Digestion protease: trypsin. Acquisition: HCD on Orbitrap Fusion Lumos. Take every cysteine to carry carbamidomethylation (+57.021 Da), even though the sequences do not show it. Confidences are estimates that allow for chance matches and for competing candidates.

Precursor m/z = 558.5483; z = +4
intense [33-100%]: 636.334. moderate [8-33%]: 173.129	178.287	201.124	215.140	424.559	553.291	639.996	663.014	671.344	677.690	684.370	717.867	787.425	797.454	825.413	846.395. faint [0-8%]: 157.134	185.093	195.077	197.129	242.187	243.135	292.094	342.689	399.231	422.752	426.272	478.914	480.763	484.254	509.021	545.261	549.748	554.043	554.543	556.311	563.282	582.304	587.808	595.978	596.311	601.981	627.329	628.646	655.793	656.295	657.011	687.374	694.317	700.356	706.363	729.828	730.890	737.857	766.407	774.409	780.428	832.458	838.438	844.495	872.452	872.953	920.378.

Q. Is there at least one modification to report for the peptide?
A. No.

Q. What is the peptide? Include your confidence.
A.
1. SLLNQQIYPSIKPGYHMNK (almost certain)

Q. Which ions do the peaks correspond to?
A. a2 (173.129); internal PS (185.093); b2 (201.124); internal IK (242.187); y11(3+) (424.559); internal PSIK (426.272); y12(3+) (478.914); internal LNQQ (484.254); precursor-18(4+) (554.043); b5 (556.311); y10(2+) (587.808); y15(3+) (601.981); y11-18(2+) (627.329); y11(2+) (636.334); y16(3+) (639.996); y17(3+) (677.690); b6 (684.370); y12(2+) (717.867); y13(2+) (774.409); b7-17 (780.428); b7 (797.454); y14(2+) (838.438); y7 (846.395)